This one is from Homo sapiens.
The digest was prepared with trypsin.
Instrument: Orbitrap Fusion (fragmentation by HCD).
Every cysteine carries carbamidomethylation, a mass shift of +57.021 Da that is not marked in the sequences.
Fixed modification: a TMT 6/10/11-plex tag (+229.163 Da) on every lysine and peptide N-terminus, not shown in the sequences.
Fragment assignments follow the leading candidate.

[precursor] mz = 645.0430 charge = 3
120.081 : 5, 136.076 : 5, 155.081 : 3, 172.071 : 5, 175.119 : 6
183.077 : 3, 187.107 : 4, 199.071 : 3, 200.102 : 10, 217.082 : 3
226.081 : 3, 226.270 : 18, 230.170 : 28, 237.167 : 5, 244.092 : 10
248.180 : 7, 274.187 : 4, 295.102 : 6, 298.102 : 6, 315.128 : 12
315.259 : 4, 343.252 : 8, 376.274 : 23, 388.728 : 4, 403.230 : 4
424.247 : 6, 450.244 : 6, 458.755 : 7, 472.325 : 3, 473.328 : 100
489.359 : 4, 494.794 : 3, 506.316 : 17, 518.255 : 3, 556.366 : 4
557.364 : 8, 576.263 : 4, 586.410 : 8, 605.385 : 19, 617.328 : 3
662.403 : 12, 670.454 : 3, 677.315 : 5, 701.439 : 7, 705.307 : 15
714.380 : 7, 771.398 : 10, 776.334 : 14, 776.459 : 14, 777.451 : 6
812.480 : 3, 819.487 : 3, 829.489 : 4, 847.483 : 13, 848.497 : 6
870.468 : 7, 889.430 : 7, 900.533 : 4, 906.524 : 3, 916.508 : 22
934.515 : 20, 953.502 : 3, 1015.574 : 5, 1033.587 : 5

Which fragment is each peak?
376.274 -> y1+ +K, 473.328 -> y2+ +P, 237.167 -> y2++, 586.410 -> y3+ +I, 701.439 -> y4+ +D, 829.489 -> y5+ +Q, 900.533 -> y6+ +A, 343.252 -> b1+ +I, 506.316 -> b2+ +Y, 605.385 -> b3+ +V, 662.403 -> b4+ +G, 847.483 -> b6+ +NA, 934.515 -> b7+ +S, 1033.587 -> b8+ +V, 916.508 -> b7-H2O+, 1015.574 -> b8-H2O+, 315.259 -> a1+, 819.487 -> a6+, 906.524 -> a7+, 172.071 -> int(GN), 187.107 -> int(SV), 200.102 -> int(AQ), 244.092 -> int(QD), 315.128 -> int(AQD), 136.076 -> immonium Y, 230.170 -> tag ion

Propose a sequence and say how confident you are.
IYVGNASVAQDIPK (0.99)

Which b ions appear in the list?
b1, b2, b3, b4, b6, b7 and b8.